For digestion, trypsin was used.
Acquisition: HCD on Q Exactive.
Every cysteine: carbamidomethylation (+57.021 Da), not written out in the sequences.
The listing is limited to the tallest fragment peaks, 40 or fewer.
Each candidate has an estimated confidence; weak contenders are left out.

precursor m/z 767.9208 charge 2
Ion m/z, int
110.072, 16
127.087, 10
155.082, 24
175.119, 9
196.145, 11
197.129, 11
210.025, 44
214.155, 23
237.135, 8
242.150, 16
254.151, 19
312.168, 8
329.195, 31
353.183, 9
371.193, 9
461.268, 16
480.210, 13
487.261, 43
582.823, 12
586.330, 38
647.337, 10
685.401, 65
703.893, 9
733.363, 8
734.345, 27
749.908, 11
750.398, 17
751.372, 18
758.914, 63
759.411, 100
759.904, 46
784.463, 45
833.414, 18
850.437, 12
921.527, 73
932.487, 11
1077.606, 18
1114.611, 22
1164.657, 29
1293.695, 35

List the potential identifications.
QLESGVHVVVGTPGR (very high, 99%)

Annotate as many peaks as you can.
parent-NH3 2+ = 759.411, y9 = 921.527, y7 = 685.401, parent-H2O 2+ = 758.914, y8 = 784.463, y5 = 487.261, y6 = 586.330, y13 = 1293.695, y3 = 329.195, y12 = 1164.657, b7-NH3 = 734.345, int. PG = 155.082, a2 = 214.155, b7 = 751.372, y11 = 1077.606, b8-NH3 = 833.414, Imm-H = 110.072, y9 2+ = 461.268, b2 = 242.150, y12 2+ = 582.823, b8 = 850.437, b9-NH3 = 932.487, int. PG-CO = 127.087, y13 2+ = 647.337, y14 2+ = 703.893, y1 = 175.119, b3-H2O = 353.183, b3 = 371.193, int. VH = 237.135, b7-H2O = 733.363, y3-NH3 = 312.168

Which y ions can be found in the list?
y1, y3, y5, y6, y7, y8, y9, y11, y12, y13 and y14.